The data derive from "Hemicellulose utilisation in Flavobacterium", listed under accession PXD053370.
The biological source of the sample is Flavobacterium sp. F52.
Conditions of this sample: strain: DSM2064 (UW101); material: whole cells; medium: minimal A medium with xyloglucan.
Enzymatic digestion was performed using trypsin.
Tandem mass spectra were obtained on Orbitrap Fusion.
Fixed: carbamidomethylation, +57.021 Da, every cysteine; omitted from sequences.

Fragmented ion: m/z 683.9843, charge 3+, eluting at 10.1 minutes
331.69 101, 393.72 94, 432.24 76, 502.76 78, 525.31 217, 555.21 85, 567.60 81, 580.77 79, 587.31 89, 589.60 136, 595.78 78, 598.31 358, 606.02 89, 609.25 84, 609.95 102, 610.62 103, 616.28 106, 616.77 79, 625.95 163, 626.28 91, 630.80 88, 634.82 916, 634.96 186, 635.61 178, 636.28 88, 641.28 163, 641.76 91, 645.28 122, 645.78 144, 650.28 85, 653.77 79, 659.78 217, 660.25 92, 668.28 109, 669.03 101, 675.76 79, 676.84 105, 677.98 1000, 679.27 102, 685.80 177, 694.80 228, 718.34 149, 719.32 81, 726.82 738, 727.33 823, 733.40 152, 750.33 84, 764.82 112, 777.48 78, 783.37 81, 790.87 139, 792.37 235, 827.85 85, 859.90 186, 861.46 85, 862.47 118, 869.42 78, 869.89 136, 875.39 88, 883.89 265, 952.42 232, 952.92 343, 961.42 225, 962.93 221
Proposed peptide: FGQHKPSSCCGAAHGALHK
Assignment confidence: 99%
Formula: C86H132N30O25S2
Bond coverage: 10 of 18
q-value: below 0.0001
Measured neutral mass: 2048.931 Da
Residues the ladder does not order: G2-H4, P6-S8, G11-A12, G15-L17
Peak identities: 525.31 is y5, 331.69 is y6++, 733.40 is y7, 861.46 is y9, 726.82 is y14++, 790.87 is y15++, 634.96 is y18+++, 598.31 is b5, 869.42 is b8, 694.80 is b13++, 883.89 is b17++, 952.42 is b18++, 650.28 is b12-H2O++, 875.39 is b17-NH3++, 677.98 is precursor-H2O+++, 727.33 is y14++ isotope, 952.92 is b18++ isotope